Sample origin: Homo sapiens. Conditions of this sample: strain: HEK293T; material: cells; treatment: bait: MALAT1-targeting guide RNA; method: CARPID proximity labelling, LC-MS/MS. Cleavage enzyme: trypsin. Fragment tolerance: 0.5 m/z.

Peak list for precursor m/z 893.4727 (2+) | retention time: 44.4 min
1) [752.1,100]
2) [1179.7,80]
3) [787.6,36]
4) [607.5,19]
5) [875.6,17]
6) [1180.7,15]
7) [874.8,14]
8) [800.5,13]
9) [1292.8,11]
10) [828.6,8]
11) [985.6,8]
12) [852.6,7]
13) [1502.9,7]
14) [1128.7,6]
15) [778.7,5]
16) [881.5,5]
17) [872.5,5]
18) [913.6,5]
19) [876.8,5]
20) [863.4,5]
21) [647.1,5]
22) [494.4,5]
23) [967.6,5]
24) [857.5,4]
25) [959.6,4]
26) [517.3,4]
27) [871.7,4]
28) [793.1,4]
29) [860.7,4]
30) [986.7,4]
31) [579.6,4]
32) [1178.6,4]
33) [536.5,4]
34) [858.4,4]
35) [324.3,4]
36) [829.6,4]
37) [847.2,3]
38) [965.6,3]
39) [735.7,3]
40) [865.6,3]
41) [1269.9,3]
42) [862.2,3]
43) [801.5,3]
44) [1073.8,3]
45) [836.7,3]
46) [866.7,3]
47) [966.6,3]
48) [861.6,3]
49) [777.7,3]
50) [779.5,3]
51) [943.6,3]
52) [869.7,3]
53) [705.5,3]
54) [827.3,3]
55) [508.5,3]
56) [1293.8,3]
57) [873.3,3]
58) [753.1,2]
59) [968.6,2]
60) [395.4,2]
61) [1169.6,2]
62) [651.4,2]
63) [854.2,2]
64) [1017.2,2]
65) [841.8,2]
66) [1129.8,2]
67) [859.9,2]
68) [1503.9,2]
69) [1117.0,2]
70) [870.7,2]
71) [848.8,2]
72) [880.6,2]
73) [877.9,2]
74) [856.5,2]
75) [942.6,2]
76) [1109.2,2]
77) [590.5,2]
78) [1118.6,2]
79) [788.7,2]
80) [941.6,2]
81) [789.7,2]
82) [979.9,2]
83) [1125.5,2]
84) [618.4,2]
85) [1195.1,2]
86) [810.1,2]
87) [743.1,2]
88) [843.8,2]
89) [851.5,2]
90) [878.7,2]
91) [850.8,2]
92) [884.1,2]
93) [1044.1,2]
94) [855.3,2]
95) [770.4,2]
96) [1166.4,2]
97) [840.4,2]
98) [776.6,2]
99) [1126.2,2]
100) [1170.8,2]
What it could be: {"VLAPILPDN(deam)FSTPTGSR": "98%"}
Modified residues: deamidation on N9 | Mass error: -0.0 ppm | Explained intensity: 52% | Cleavages seen: 9 of 16 | Source protein: Inner centromere protein (INCENP, Q9NQS7) | Protein's organism: Homo sapiens | Measured neutral mass: 1784.931 Da | Order not shown by the fragments: V1-L2, P4-I5, P7-D8, P13-R17
Annotated peaks:
- y5, 517.3
- y6 +T, 618.4
- y7 +S, 705.5
- y8 +F, 852.6
- y9 +N(deam), 967.6
- y11 +PD, 1179.7
- y12 +L, 1292.8
- y14 +PI, 1502.9
- y14++, 752.1
- y15++ +A, 787.6
- b5, 494.4
- b6 +L, 607.5
- b12, 1269.9
- a6, 579.6
- y9 13C, 968.6
- y11 13C, 1180.7
- y12 13C, 1293.8
- y14 13C, 1503.9